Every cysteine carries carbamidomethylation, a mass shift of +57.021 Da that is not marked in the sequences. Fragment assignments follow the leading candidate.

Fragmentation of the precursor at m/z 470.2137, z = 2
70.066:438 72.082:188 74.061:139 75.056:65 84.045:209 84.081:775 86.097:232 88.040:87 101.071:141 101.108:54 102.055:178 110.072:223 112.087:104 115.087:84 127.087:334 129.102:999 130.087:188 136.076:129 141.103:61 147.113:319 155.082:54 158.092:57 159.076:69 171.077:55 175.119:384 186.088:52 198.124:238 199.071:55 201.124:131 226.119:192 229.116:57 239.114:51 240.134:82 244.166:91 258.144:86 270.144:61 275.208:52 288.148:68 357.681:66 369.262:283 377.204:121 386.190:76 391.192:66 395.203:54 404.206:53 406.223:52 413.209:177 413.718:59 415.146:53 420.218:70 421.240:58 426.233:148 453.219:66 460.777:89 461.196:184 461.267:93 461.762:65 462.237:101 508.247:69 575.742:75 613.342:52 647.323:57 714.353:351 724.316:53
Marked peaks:
ion	m/z
y1 +K	147.113
y3 +TE	377.204
y4 +M	508.247
y6 +DT	724.316
y1-H2O	129.102
y1-NH3	130.087
y2-H2O	258.144
b2-NH3	199.071
b4-NH3	415.146
a1	101.071
p-H2O++	461.196
imm. T	74.061
imm. E-H2O	84.045
imm. K-NH3	84.081
imm. D	88.040
imm. K	101.108
imm. E	102.055
ID: QSDTMTEK, 90%
Molecular formula: C36H62N10O17S
Calculated mass: 938.4015 Da
Precursor error: +12.1 ppm
Explained intensity: 40%
Bond coverage: 4 of 7
Protein match: Thyroid receptor-interacting protein 11 (TRIP11, Q15643)
Residues: 367-374
Protein's organism: Homo sapiens
Measured neutral mass: 938.413 Da
Residues whose order the peaks leave open: Q1-S2, D3-T4, T6-E7

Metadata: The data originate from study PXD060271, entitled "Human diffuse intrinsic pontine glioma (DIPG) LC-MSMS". organism=Homo sapiens. Proteins were cut into peptides with trypsin. Spectra were recorded on Q Exactive HF using HCD fragmentation.